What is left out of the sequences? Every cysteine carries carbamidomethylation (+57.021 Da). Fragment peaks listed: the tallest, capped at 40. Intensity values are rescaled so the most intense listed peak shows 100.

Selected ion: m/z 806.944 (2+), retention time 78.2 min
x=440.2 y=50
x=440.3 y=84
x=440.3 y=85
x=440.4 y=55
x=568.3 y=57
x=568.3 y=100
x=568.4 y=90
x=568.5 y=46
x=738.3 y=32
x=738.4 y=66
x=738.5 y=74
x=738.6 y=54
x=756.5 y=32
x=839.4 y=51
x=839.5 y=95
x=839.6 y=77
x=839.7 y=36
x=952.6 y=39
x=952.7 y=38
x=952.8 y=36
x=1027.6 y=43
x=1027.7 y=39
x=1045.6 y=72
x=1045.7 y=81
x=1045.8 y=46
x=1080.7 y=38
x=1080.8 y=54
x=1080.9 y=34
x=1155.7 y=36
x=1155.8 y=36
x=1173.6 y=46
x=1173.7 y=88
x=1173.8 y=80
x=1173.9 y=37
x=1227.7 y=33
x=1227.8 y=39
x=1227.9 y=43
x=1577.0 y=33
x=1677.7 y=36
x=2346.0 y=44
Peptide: SLGQFQLTGIQPAPR - 99%
PTMs: none
Monoisotopic mass: 1611.8733 Da
Intensity explained: 36%
Backbone bonds with an ion: 7 of 14
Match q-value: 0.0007
Neutral mass: 1611.873 Da
Order not shown by the fragments: S1-Q4, G9-I10, P12-R15
Fragment matches:
x=440.2 y=50 (n/a)
x=440.3 y=84 (n/a)
x=440.3 y=85 (y4)
x=440.4 y=55 (n/a)
x=568.3 y=57 (n/a)
x=568.3 y=100 (y5)
x=568.4 y=90 (n/a)
x=568.5 y=46 (n/a)
x=738.3 y=32 (n/a)
x=738.4 y=66 (n/a)
x=738.5 y=74 (y7)
x=738.6 y=54 (n/a)
x=756.5 y=32 (b7-H2O)
x=839.4 y=51 (n/a)
x=839.5 y=95 (y8)
x=839.6 y=77 (n/a)
x=839.7 y=36 (n/a)
x=952.6 y=39 (y9)
x=952.7 y=38 (n/a)
x=952.8 y=36 (n/a)
x=1027.6 y=43 (b10-H2O)
x=1027.7 y=39 (n/a)
x=1045.6 y=72 (n/a)
x=1045.7 y=81 (b10)
x=1045.8 y=46 (n/a)
x=1080.7 y=38 (n/a)
x=1080.8 y=54 (y10)
x=1080.9 y=34 (n/a)
x=1155.7 y=36 (b11-H2O)
x=1155.8 y=36 (n/a)
x=1173.6 y=46 (n/a)
x=1173.7 y=88 (b11)
x=1173.8 y=80 (n/a)
x=1173.9 y=37 (n/a)
x=1227.7 y=33 (n/a)
x=1227.8 y=39 (n/a)
x=1227.9 y=43 (y11)
x=1577.0 y=33 (n/a)
x=1677.7 y=36 (n/a)
x=2346.0 y=44 (n/a)

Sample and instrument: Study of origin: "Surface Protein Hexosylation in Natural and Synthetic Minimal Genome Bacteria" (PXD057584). The study's record names Mycoplasmoides genitalium G37 and Mycoplasma mycoides subsp. capri str. GM12. Sample conditions: strain: JCVI-Syn3A; material: membrane-enriched cell fraction; genotype: synthetic minimal genome; medium: SP4 medium with 3 mg/mL maltose; time: stationary phase; extract: trypsin/Lys-C digest, C18 cleanup. Digestion enzyme: trypsin. Measurements were performed with LTQ Orbitrap Velos Pro as the instrument. Fragment masses are of low resolution, good to about 0.5 m/z.